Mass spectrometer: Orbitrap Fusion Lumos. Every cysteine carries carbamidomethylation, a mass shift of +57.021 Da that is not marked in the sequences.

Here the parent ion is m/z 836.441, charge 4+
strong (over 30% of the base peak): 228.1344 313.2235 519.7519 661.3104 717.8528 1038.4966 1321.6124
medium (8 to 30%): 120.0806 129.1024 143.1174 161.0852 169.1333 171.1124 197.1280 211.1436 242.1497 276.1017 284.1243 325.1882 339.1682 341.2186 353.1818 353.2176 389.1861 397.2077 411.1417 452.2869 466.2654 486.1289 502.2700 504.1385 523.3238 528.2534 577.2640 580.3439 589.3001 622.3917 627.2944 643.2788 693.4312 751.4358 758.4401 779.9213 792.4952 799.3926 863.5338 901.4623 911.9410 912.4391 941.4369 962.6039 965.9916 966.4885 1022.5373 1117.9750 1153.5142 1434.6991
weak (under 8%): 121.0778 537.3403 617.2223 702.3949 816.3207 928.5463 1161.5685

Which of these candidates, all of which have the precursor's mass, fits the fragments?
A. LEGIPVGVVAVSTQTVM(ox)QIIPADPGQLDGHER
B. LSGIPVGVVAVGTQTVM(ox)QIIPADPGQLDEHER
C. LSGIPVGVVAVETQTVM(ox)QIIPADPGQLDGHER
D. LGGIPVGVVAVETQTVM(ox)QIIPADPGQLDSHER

D.

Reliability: 99%
Interpreted peaks: 143.1174 a2 | 169.1333 int. PV-CO | 171.1124 b2 | 197.1280 int. PV | 211.1436 int. IP | 228.1344 b3 | 242.1497 int. QI | 276.1017 int. M(ox)Q | 284.1243 int. PAD | 313.2235 a4 | 325.1882 int. GGIP | 341.2186 b4 | 353.2176 int. PVGV | 389.1861 int. M(ox)QI | 397.2077 int. IPAD | 452.2869 int. QIIP | 502.2700 int. M(ox)QII | 519.7519 y9²⁺ | 523.3238 int. PVGVVA | 528.2534 y4 | 537.3403 b6 | 577.2640 y10²⁺ | 643.2788 y5 | 661.3104 y12²⁺ | 693.4312 b8 | 717.8528 y13²⁺ | 792.4952 b9 | 863.5338 b10 | 911.9410 y16²⁺ | 912.4391 y16²⁺ 13C | 941.4369 y8 | 962.6039 b11 | 1038.4966 y9 | 1153.5142 y10 | 1321.6124 y12 | 1434.6991 y13